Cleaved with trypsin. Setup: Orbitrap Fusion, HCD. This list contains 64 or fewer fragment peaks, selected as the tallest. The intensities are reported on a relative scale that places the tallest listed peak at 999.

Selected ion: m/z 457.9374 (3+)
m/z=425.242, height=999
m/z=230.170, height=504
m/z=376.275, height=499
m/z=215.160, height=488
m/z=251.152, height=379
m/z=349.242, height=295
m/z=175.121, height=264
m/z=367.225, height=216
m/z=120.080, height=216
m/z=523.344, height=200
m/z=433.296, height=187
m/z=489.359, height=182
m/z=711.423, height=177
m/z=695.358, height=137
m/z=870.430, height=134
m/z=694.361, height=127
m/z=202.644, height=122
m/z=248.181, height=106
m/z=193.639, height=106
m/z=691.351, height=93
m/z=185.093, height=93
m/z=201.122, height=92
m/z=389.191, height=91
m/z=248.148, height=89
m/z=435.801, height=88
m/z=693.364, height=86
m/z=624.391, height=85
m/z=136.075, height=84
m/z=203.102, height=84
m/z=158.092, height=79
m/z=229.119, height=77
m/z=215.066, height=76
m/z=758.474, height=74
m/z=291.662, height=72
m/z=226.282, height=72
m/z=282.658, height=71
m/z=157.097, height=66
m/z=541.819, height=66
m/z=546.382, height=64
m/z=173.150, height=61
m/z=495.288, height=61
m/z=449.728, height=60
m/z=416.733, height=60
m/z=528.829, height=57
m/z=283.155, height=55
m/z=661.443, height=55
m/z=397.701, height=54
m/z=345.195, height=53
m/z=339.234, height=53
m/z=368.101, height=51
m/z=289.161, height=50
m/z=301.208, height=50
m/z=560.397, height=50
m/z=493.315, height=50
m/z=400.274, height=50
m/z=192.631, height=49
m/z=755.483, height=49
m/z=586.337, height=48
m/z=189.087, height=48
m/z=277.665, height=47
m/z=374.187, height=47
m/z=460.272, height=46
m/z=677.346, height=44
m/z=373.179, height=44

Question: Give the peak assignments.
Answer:
376.28 y1 +K[TMT6plex]
489.36 y2 +L
560.40 y3 +A
661.44 y4 +T
367.23 b1 +[TMT6plex]-H
495.29 b2 +Q
248.15 b2^2
291.66 b3^2 +S
282.66 b3-H2O^2
397.70 b5-H2O^2
339.23 a1
230.17 intact tag

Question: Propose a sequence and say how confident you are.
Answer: [TMT6plex]-HQSETALK[TMT6plex]
Reliability: 0.99

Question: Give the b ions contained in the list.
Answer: b1, b2 and b3.

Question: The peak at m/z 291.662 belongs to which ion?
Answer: The ion observed at m/z 291.662 is b3^2. It represents the first 3 residues (HQS), charge 2+.

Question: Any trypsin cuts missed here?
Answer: There are none.

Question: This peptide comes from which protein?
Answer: Dedicator of cytokinesis protein 9 (DOCK9, Q9BZ29), residues 1443 to 1450.